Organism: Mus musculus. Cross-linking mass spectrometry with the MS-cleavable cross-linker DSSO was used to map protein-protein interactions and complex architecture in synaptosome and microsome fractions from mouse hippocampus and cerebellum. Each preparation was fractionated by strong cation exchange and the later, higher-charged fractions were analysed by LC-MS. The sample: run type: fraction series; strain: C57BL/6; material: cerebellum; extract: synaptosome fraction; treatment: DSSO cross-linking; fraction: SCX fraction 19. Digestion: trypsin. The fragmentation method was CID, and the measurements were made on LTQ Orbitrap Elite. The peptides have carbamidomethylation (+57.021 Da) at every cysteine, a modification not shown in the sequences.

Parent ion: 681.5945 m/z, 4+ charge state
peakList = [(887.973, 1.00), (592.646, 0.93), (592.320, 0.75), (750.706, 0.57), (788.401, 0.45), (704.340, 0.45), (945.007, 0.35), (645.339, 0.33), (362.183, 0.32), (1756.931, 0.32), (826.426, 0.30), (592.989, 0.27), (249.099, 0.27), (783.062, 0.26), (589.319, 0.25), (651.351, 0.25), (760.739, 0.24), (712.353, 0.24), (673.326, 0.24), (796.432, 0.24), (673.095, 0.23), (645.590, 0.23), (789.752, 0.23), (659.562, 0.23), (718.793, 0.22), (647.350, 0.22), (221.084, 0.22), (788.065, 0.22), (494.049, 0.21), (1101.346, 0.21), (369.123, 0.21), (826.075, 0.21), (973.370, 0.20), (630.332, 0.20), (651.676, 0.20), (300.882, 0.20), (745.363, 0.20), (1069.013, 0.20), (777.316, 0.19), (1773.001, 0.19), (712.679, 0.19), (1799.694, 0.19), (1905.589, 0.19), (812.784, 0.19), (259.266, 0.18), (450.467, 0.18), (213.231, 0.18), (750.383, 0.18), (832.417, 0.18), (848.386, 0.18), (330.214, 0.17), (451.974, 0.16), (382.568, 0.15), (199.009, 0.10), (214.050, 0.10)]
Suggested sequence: (-17.03)-QHILNDMNPSNLHLFISAYNSRR, probability 90%
Elemental formula: C119H183N37O35S | Mass error: +3.3 ppm | Share of listed intensity explained: 33% | Backbone bonds with an ion: 6 of 22 | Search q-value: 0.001 | Order taken from the database: Q1-H2, L4-N5, P9-R23
Peak labels: b2 = 249.099, b3 = 362.183, b5 = 589.319, y15+++ = 592.320, y16+++ = 630.332, b6 = 704.340, y18+++ = 712.353, y20+++ = 788.065, y20+++ 13C = 788.401, y15++ = 887.973, y16++ = 945.007, y15-H2O = 1756.931